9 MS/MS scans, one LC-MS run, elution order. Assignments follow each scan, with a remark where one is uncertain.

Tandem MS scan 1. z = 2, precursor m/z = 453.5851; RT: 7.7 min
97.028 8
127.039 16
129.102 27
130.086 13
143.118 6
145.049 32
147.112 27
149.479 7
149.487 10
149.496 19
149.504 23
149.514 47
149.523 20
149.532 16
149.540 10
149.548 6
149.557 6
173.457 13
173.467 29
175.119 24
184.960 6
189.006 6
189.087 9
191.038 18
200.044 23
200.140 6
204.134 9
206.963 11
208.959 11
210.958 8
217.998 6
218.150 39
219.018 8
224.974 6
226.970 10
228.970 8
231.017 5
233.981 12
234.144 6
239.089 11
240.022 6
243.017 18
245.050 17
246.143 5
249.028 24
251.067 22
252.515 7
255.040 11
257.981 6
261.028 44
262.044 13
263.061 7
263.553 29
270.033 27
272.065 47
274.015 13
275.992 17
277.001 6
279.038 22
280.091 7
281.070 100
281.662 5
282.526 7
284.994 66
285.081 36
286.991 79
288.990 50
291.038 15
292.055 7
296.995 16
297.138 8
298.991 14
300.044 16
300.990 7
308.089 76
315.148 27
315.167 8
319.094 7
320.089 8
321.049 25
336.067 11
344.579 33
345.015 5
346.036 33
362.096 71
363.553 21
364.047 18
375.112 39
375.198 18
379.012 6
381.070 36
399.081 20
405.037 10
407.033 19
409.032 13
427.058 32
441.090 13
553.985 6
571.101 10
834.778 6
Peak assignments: nothing assigned
Leading candidate: unknown

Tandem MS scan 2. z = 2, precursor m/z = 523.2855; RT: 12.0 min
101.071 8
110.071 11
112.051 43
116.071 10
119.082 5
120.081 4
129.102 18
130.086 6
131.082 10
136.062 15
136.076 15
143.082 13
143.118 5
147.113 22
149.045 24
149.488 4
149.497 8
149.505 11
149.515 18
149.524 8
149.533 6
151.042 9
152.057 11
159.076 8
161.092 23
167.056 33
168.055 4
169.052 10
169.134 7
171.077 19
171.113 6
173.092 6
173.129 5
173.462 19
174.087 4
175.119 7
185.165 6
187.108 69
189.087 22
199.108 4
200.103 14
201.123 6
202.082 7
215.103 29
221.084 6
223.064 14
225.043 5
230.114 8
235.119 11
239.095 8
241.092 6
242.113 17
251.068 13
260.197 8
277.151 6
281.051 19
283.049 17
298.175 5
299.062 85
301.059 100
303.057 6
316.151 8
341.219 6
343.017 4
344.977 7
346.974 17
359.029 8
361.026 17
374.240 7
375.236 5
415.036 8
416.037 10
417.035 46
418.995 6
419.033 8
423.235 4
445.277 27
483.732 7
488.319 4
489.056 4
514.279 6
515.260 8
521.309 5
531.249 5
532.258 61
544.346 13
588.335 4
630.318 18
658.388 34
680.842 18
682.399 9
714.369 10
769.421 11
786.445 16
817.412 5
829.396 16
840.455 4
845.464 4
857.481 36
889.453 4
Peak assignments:
- 147.113: y1
- 260.197: y2
- 374.240: y3
- 445.277: y4
- 544.346: y5
- 658.388: y6
- 786.445: y7
- 857.481: y8
- 189.087: b2
- 129.102: y1-H2O
- 130.086: y1-NH3
- 769.421: y7-NH3
- 840.455: y8-NH3
- 171.077: b2-H2O
- 242.113: b3-H2O
- 161.092: a2
- 514.279: prec-H2O²⁺
- 101.071: immonium Q
Leading candidate: STAQNVANIK
Conf.: 99%
Modified residues: none | Formula: C43H76N14O16 | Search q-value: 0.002 | Stretches of unproven order: S1-T2

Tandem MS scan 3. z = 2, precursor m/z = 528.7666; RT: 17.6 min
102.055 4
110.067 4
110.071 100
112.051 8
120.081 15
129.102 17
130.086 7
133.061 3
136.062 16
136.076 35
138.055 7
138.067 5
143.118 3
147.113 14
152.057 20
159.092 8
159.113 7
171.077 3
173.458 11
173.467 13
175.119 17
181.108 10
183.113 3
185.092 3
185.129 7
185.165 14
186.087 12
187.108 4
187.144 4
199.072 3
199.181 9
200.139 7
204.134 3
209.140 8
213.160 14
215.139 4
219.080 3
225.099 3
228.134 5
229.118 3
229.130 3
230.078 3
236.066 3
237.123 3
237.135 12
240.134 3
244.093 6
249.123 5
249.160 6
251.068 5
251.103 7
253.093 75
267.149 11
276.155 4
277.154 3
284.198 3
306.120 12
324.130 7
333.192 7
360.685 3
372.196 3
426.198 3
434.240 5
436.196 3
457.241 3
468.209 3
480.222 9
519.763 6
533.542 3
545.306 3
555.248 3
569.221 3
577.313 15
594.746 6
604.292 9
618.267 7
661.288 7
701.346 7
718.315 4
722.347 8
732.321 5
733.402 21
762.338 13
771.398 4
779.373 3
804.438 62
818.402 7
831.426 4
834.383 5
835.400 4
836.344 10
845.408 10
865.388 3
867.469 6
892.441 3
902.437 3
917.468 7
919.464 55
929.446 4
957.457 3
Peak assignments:
- 175.119: y1
- 577.313: y5
- 733.402: y7
- 804.438: y8
- 919.464: y9
- 253.093: b2
- 324.130: b3
- 480.222: b5
- 229.130: y2-NH3
- 902.437: y9-NH3
- 306.120: b3-H2O
- 225.099: a2
- 519.763: prec-H2O²⁺
- 185.165: VL-CO internal
- 213.160: VL internal
- 219.080: SM internal
- 228.134: AGV internal
- 244.093: DAG internal
- 110.071: immonium H
Leading candidate: HDAGVLSMAR
Conf.: 85%
Modified residues: none | Formula: C43H73N15O14S | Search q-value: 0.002 | Stretches of unproven order: G4-V5, L6-A9

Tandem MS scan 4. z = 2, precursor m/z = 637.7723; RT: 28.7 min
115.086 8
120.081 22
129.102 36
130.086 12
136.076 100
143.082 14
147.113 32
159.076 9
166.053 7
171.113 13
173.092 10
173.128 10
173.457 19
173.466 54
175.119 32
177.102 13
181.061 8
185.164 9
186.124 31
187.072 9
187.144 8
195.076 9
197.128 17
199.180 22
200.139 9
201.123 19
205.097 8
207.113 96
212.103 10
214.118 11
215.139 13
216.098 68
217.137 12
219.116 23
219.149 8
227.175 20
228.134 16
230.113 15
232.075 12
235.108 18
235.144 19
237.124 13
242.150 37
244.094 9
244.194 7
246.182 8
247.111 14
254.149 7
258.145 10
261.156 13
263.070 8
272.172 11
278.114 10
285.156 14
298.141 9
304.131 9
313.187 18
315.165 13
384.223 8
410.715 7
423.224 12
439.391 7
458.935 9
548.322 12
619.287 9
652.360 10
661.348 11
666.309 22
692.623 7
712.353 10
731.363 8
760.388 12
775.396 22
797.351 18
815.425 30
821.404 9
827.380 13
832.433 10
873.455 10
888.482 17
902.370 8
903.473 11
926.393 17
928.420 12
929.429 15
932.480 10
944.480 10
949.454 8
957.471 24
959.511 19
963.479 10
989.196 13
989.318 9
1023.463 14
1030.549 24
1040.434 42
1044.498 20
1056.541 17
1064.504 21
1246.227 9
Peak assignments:
- 147.113: y1
- 423.224: y3
- 666.309: y5
- 797.351: y6
- 926.393: y7
- 1040.434: y8
- 235.108: b2
- 129.102: y1-H2O
- 130.086: y1-NH3
- 258.145: y2-H2O
- 207.113: a2
- 120.081: immonium F
- 136.076: immonium Y
Leading candidate: AYNEMNEFEK
Conf.: 95%
Modified residues: none | Formula: C55H79N13O20S | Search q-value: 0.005 | Stretches of unproven order: A1-Y2, N6-E7, F8-E9

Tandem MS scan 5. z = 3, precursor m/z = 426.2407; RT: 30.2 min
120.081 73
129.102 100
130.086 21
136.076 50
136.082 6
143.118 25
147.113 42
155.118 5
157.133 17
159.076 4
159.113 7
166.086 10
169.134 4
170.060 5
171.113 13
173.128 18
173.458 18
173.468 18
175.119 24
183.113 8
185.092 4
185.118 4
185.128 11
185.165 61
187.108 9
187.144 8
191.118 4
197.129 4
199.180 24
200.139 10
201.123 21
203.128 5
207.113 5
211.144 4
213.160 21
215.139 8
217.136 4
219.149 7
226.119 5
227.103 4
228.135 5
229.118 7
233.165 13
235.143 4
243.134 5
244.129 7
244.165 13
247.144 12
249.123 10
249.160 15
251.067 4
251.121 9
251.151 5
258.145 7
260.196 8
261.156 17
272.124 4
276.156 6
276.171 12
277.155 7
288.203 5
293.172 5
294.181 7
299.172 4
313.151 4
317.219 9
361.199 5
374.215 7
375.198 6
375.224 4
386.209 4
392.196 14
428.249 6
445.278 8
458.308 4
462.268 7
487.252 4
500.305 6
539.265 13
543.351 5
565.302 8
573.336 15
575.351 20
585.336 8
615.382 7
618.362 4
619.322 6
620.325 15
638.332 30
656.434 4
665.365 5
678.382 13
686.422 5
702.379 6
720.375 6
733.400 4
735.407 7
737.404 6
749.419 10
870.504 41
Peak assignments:
- 147.113: y1
- 260.196: y2
- 317.219: y3
- 159.113: y3²⁺
- 445.278: y4
- 615.382: y6
- 686.422: y7
- 870.504: y9
- 573.336: y11²⁺
- 129.102: y1-H2O
- 130.086: y1-NH3
- 428.249: y4-NH3
- 251.121: a2
- 299.172: GLQ internal
- 313.151: PSAG internal
- 120.081: immonium F
Leading candidate: MFKPSAGLQGIK
Conf.: 95%
Modified residues: none | Formula: C58H97N15O15S | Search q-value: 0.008 | Stretches of unproven order: F2-K3, P4-S5, G7-L8

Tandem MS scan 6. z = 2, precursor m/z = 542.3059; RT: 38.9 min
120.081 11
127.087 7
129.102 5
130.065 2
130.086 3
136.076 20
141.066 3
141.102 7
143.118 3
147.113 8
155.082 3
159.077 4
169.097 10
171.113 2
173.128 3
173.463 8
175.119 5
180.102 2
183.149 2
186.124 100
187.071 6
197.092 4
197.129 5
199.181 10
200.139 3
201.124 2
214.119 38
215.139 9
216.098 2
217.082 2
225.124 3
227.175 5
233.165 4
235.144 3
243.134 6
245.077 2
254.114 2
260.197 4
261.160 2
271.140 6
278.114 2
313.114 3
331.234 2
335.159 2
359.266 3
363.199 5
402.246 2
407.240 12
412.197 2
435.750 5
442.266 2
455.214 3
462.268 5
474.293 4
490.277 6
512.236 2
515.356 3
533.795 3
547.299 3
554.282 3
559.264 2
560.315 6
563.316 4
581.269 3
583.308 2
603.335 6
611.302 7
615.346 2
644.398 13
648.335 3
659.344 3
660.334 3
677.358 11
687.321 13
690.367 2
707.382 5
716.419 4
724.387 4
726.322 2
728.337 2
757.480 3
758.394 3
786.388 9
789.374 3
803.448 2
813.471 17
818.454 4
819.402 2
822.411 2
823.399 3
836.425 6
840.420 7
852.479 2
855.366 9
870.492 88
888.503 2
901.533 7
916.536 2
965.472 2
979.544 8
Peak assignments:
- 147.113: y1
- 260.197: y2
- 359.266: y3
- 474.293: y4
- 603.335: y5
- 716.419: y6
- 813.471: y7
- 407.240: y7²⁺
- 870.492: y8
- 435.750: y8²⁺
- 214.119: b2
- 271.140: b3
- 129.102: y1-H2O
- 130.086: y1-NH3
- 852.479: y8-H2O
- 197.092: b2-NH3
- 254.114: b3-NH3
- 186.124: a2
- 533.795: prec-NH3²⁺
- 127.087: GP-CO internal
- 155.082: GP internal
- 215.139: IE-CO internal
- 217.082: ED-CO internal
- 225.124: IE-H2O internal
- 243.134: IE internal
- 245.077: ED internal
- 455.214: PIED internal
- 554.282: PIEDV internal
Leading candidate: NVGPIEDVIK
Conf.: 99%
Modified residues: none | Formula: C48H82N12O16 | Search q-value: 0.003 | Stretches of unproven order: N1-V2

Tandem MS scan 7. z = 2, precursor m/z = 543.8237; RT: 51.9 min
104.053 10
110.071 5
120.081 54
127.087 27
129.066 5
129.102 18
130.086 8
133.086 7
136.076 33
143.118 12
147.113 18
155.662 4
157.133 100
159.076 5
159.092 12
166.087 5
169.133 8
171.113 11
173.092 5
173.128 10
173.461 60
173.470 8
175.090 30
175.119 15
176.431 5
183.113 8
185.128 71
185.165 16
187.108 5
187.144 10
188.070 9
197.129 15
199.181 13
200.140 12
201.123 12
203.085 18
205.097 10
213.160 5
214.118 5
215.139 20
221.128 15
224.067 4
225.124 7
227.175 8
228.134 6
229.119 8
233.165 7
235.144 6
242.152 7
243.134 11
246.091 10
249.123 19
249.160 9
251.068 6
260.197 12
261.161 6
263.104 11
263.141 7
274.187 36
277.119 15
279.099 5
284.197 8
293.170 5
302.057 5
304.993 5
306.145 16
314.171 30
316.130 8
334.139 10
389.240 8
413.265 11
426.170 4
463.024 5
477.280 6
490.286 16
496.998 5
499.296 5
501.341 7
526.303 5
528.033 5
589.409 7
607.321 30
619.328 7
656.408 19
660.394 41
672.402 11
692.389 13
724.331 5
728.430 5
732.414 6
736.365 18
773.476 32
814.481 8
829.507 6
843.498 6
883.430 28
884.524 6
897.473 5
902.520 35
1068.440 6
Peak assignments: nothing assigned
Leading candidate: unassigned

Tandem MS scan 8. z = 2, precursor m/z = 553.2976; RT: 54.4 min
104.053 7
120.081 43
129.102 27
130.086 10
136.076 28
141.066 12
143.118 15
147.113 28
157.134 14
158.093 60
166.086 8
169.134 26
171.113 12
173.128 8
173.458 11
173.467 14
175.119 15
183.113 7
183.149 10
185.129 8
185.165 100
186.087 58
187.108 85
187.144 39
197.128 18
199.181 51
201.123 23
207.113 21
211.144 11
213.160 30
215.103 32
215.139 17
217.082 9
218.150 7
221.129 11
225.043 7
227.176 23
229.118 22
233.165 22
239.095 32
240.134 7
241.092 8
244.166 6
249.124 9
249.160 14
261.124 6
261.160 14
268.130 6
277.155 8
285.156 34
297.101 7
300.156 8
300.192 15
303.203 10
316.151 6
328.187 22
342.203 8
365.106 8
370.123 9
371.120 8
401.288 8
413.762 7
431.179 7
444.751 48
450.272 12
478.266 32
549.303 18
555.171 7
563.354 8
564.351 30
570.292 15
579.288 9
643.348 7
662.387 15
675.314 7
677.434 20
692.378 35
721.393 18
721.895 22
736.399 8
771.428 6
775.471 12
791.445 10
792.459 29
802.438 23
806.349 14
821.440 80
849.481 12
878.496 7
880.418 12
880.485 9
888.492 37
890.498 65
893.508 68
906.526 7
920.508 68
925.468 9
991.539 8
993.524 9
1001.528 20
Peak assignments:
- 147.113: y1
- 303.203: y3
- 450.272: y4
- 563.354: y5
- 821.440: y7
- 920.508: y8
- 991.539: y9
- 186.087: b2
- 285.156: b3
- 129.102: y1-H2O
- 130.086: y1-NH3
- 268.130: b3-NH3
- 158.093: a2
- 300.156: AVE internal
- 120.081: immonium F
Leading candidate: NAVEEIFGVK
Conf.: 90%
Modified residues: none | Formula: C50H80N12O16 | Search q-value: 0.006 | Stretches of unproven order: G8-V9
Another precursor seems to contribute: VIDLLAPYAK [z=2] - b2 213.160, y2 218.150, b3 328.187, y4 478.266, y5 549.303, y6 662.387, y7 775.471, y8 890.498

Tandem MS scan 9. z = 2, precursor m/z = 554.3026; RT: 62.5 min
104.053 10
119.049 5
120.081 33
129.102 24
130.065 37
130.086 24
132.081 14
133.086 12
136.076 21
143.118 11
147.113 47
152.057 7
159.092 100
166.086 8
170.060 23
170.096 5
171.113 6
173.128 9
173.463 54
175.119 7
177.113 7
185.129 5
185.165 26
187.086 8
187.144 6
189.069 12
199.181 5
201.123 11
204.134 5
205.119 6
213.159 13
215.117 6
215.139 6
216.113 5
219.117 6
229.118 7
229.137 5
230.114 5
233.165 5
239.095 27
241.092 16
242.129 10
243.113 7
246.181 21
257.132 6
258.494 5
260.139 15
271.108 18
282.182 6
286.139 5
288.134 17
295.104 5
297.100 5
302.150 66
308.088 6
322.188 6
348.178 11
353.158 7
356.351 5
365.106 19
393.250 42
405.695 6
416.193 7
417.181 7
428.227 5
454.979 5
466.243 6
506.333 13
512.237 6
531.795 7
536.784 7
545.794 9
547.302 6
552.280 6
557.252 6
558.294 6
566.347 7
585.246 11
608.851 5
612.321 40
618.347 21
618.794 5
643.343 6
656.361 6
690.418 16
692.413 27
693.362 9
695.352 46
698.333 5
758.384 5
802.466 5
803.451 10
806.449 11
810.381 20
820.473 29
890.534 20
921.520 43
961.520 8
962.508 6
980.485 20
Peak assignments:
- 147.113: y1
- 246.181: y2
- 393.250: y3
- 506.333: y4
- 692.413: y5
- 820.473: y6
- 921.520: y7
- 288.134: b2
- 416.193: b3
- 129.102: y1-H2O
- 130.086: y1-NH3
- 803.451: y6-NH3
- 585.246: b4-NH3
- 698.333: b5-NH3
- 260.139: a2
- 545.794: prec-NH3²⁺
- 428.227: QWI internal
- 120.081: immonium F
- 159.092: immonium W
Leading candidate: WTQWIFVK
Conf.: 99%
Modified residues: none | Formula: C57H78N12O11 | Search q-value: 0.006 | Stretches of unproven order: none

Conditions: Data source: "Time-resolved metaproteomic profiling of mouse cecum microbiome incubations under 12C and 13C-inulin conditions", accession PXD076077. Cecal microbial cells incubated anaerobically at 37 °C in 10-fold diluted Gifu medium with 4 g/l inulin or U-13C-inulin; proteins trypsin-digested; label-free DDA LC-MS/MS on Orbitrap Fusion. The proteins were cleaved with trypsin. Run on Orbitrap Fusion, fragmented with HCD.